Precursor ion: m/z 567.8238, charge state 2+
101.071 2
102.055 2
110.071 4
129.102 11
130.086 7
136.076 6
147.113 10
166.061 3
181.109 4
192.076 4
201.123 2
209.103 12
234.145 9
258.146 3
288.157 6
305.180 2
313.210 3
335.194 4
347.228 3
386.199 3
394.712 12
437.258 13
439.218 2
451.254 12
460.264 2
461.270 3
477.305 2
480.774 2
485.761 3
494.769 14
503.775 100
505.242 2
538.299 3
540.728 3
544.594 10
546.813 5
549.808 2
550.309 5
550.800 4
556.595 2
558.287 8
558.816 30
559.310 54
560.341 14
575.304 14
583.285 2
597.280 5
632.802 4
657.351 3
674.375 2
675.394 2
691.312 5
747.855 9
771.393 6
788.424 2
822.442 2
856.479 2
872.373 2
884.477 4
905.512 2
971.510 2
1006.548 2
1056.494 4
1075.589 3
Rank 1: RRFDVNLSK
How sure: confident, 99%
Competing matches: none
PTMs: none; Molecular formula: C49H83N17O14; Calculated monoisotopic mass: 1133.6305 Da; Intensity explained: 48%; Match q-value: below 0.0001; Neutral mass: 1133.633 Da; Order not shown by the fragments: F3-D4
Peaks accounted for:
101.071 2 unassigned
102.055 2 unassigned
110.071 4 unassigned
129.102 11 y1-18
130.086 7 y1-17
136.076 6 unassigned
147.113 10 y1
166.061 3 unassigned
181.109 4 unassigned
192.076 4 unassigned
201.123 2 int LS
209.103 12 unassigned
234.145 9 y2
258.146 3 unassigned
288.157 6 b4^2
305.180 2 unassigned
313.210 3 b2
335.194 4 unassigned
347.228 3 y3
386.199 3 b6-17^2
394.712 12 b6^2
437.258 13 unassigned
439.218 2 unassigned
451.254 12 b7^2
460.264 2 unassigned
461.270 3 y4
477.305 2 unassigned
480.774 2 unassigned
485.761 3 b8-18^2
494.769 14 b8^2
503.775 100 unassigned
505.242 2 unassigned
538.299 3 unassigned
540.728 3 unassigned
544.594 10 unassigned
546.813 5 unassigned
549.808 2 unassigned
550.309 5 unassigned
550.800 4 unassigned
556.595 2 unassigned
558.287 8 unassigned
558.816 30 p-18^2
559.310 54 p-17^2
560.341 14 y5
575.304 14 b4
583.285 2 unassigned
597.280 5 unassigned
632.802 4 unassigned
657.351 3 b5-17
674.375 2 b5
675.394 2 unassigned
691.312 5 unassigned
747.855 9 unassigned
771.393 6 b6-17
788.424 2 b6
822.442 2 y7
856.479 2 unassigned
872.373 2 unassigned
884.477 4 b7-17
905.512 2 unassigned
971.510 2 b8-17
1006.548 2 unassigned
1056.494 4 unassigned
1075.589 3 unassigned

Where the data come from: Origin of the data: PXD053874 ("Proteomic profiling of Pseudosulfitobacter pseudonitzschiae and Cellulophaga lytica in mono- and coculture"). Species in the dataset: Cellulophaga lytica and Pseudosulfitobacter pseudonitzschiae. Experimental condition: material: cells from agar colonies; medium: RMAR agar (1.2% agar). Digestion was done with trypsin. Instrument: Orbitrap Exploris 480, HCD.